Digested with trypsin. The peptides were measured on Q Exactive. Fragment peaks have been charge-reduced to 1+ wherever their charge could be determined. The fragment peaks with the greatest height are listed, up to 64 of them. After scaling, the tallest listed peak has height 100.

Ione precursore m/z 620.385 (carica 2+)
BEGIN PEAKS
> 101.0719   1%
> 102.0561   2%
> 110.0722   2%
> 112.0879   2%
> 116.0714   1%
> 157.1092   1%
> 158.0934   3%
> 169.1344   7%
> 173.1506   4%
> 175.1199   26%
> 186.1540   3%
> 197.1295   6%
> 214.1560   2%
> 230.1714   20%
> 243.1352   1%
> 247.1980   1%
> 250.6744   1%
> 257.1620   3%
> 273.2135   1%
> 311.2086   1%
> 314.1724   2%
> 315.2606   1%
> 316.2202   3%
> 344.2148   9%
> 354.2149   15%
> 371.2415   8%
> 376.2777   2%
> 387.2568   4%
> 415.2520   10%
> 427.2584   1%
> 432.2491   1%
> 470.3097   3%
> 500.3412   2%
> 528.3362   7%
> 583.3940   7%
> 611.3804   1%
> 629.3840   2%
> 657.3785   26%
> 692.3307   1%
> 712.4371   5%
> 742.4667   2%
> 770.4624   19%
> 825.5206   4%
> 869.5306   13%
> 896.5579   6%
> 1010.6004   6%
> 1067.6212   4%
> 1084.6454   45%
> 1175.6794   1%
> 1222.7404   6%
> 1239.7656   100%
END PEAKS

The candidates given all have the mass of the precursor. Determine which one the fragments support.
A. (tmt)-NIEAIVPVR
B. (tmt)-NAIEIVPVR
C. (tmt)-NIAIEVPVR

Choose B, (tmt)-NAIEIVPVR. Matched b and y ion counts: 9 for A, 13 for B and 9 for C.

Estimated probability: 99%
Marked peaks:
102.0561  immonium E
112.0879  immonium R-NH3
157.1092  y1-H2O
158.0934  y1-NH3
169.1344  VP-CO internal
175.1199  y1
197.1295  VP internal
230.1714  tag ion
243.1352  IE internal
257.1620  y2-NH3
314.1724  AIE internal
316.2202  a1
344.2148  b1
354.2149  y3-NH3
371.2415  y3
387.2568  a2
415.2520  b2
427.2584  AIEI internal
470.3097  y4
500.3412  a3
528.3362  b3
583.3940  y5
611.3804  precursor-H2O 2+
629.3840  a4
657.3785  b4
712.4371  y6
742.4667  a5
770.4624  b5
825.5206  y7
869.5306  b6
896.5579  y8
1239.7656  precursor